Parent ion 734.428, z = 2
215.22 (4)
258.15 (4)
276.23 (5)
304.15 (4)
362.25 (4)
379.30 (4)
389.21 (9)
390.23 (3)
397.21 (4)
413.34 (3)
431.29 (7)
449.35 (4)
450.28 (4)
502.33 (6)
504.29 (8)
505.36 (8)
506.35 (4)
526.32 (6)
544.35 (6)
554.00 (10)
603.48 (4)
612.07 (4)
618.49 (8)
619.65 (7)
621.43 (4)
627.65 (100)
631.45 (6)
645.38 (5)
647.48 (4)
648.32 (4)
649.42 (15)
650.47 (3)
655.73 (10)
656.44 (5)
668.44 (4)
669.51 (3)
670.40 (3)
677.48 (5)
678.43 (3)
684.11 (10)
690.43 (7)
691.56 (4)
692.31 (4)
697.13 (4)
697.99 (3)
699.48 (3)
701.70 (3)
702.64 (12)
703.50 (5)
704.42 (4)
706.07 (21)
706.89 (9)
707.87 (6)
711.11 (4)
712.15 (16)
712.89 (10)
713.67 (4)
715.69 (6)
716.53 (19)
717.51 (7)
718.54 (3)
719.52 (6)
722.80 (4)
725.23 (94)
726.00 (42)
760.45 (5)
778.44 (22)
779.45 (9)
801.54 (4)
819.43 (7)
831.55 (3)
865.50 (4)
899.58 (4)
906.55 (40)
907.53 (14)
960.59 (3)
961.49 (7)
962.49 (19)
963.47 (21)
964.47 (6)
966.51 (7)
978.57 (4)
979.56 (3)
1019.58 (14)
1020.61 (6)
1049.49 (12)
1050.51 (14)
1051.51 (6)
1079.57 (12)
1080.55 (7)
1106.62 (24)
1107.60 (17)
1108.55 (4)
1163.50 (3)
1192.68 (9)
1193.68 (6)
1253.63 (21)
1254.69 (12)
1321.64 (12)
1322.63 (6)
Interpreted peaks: 627.65 [y10²⁺], 725.23 [prec-H2O²⁺], 906.55 [y7], 1106.62 [y9], 778.44 [y6], 1253.63 [y10], 1107.60 [y9+i], 649.42 [y5], 1019.58 [y8], 907.53 [y7+i], 1254.69 [y10+i], 1079.57 [b9], 1321.64 [b11], 684.11 [y11²⁺], 554.00 [y9²⁺], 389.21 [y3], 1192.68 [b10], 779.45 [y6+i], 618.49 [y10-H2O²⁺], 1080.55 [b9+i], 690.43 [b6], 431.29 [b4-H2O], 819.43 [b7], 966.51 [b8], 1193.68 [b10+i], 544.35 [b5-H2O], 631.45 [y5-H2O], 1322.63 [b11+i], 502.33 [y4], 1020.61 [y8+i], 760.45 [y6-H2O], 276.23 [y2], 258.15 [y2-H2O], 691.56 [b6+i], 449.35 [b4], 362.25 [b3], 215.22 [b2], 650.47 [y5+i], 390.23 [y3+i]
Match: TLFSIKEFILEK
Posterior probability: 99%
PTMs: none
Molecular formula: C71H114N14O19
Monoisotopic mass: 1466.8385 Da
Explained intensity: 57%
Precursor neutral mass: 1466.841 Da
Order taken from the database: none

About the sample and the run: Recorded for this sample: run type: standard; material: synthetic tryptic peptide pool. Instrument: Orbitrap Fusion ETD, CID. MS2 resolution: low (0.5 m/z tolerance). Source: synthetic peptides.